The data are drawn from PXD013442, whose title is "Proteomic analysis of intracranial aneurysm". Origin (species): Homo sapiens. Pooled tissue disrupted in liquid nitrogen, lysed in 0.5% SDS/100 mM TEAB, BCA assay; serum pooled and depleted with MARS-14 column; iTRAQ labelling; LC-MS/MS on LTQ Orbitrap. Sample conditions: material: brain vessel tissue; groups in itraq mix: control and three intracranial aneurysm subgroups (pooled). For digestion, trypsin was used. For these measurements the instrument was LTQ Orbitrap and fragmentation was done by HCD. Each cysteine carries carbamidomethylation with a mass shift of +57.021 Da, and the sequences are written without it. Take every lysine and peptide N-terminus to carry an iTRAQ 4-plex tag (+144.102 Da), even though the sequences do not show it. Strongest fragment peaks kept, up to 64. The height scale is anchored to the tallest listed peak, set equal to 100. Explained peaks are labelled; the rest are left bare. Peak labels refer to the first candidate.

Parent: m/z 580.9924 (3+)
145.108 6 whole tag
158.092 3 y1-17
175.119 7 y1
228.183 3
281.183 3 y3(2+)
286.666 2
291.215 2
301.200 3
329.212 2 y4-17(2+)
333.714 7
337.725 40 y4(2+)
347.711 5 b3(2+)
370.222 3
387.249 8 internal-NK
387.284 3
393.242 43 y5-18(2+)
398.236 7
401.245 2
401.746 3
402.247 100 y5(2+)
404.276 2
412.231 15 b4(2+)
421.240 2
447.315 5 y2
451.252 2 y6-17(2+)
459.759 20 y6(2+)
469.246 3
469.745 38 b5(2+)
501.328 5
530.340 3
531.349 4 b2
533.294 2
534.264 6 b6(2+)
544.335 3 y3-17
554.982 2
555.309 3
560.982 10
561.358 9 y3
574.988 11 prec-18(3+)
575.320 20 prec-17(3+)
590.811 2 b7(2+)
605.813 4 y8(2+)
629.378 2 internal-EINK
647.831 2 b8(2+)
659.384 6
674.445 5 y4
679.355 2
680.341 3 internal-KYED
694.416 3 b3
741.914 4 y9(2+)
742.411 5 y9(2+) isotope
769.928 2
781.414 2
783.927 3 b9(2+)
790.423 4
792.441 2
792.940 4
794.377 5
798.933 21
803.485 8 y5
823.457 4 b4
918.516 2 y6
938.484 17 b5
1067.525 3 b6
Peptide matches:
#1 NKYEDEINKR (0.99)
Modifications: only the fixed ones
Mass error: +1.3 ppm
Matched intensity: 79%
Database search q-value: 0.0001